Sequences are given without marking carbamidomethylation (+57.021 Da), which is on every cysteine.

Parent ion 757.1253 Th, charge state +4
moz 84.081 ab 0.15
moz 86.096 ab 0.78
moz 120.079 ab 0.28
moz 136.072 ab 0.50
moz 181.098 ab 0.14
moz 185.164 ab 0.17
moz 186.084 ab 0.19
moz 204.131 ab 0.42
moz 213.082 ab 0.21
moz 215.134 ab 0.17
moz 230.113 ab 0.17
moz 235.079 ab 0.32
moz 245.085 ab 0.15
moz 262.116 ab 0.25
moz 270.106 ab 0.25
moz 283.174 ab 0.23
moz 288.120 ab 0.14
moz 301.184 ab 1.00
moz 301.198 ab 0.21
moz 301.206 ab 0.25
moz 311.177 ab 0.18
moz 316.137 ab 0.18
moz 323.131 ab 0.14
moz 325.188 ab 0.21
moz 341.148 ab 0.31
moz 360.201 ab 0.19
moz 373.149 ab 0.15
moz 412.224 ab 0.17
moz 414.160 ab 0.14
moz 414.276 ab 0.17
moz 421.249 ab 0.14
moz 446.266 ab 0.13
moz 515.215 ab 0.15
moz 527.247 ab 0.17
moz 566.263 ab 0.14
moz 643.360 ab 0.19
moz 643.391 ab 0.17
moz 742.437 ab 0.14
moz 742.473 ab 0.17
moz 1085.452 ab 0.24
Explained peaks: 84.081 [immonium K-NH3], 86.096 [immonium L/I], 120.079 [immonium F], 185.164 [a_2], 204.131 [y_2], 230.113 [int. GAT], 270.106 [int. PDG], 283.174 [y_3-H2O], 301.184 [y_3], 360.201 [b_3], 414.160 [int. NSPD], 414.276 [y_4], 742.437 [y_8], 1085.452 [b_10]
Best match: LVM[Oxidation]SSDSYGEIIGQFNSPDGAVVGATLPGK
Assignment confidence: low
Precursor neutral mass: 3024.472 Da

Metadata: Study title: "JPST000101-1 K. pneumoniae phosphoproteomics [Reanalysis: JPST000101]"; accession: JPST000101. Source organism: Klebsiella pneumoniae. Conditions of this sample: extract: phosphopeptide enrichment. Enzyme used for proteolysis: trypsin. Recorded on TripleTOF 5600.